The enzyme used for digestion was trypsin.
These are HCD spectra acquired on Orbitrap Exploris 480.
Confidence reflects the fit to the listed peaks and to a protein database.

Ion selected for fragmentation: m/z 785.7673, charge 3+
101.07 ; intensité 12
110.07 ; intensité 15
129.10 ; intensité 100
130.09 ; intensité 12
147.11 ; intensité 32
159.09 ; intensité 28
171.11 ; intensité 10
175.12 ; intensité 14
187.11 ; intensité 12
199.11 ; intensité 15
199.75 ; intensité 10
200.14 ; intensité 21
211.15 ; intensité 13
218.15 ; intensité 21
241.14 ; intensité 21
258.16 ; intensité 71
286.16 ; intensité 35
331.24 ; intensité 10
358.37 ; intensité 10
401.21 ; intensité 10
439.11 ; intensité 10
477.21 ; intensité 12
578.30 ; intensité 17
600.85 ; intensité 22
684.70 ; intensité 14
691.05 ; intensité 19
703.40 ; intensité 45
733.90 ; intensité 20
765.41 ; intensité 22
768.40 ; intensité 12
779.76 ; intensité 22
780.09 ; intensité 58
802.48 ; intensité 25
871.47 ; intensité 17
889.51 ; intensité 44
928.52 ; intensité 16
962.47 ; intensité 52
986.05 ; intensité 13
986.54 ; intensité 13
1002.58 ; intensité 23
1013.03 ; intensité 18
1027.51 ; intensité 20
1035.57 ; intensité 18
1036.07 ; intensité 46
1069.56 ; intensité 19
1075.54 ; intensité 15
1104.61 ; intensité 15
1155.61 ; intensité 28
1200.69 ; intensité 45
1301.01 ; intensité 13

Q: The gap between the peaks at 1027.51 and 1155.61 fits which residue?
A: Between the peaks lies a gap of 128.10, matching lysine (K), for which the residue mass is 128.09.

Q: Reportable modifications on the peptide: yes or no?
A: None to report.

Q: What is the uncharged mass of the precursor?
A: First m/z − 1.00728, then × 3: 2354.280 Da.

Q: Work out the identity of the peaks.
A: y1+ +K = 147.11 | y2+ +A = 218.15 | y3+ +L = 331.24 | y7+ = 703.40 | y8+ +V = 802.48 | y9+ +S = 889.51 | y10+ +L = 1002.58 | y12+ +PT = 1200.69 | y12++ = 600.85 | y17++ = 928.52 | y18++ +D = 986.05 | y19++ +V = 1035.57 | b2+ +WV = 286.16 | b6+ = 765.41 | b8+ +DF = 1027.51 | b9+ +K = 1155.61 | b9++ = 578.30 | b12++ +PTL = 733.90 | b18++ = 1013.03 | b19++ +L = 1069.56 | y1-H2O+ = 129.10 | y1-NH3+ = 130.09 | y2-H2O+ = 200.14 | b13-H2O++ = 768.40 | a2+ = 258.16 | prec-H2O+++ = 779.76 | prec-NH3+++ = 780.09 | int. PT-CO = 171.11 | int. SV = 187.11 | int. PT = 199.11 | Imm-H = 110.07 | Imm-W = 159.09

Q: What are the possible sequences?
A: WVVDHKDFKPTLSVTAAELAK, probability 99%

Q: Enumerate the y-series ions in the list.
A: y1, y2, y3, y7, y8, y9, y10, y12, y17, y18 and y19.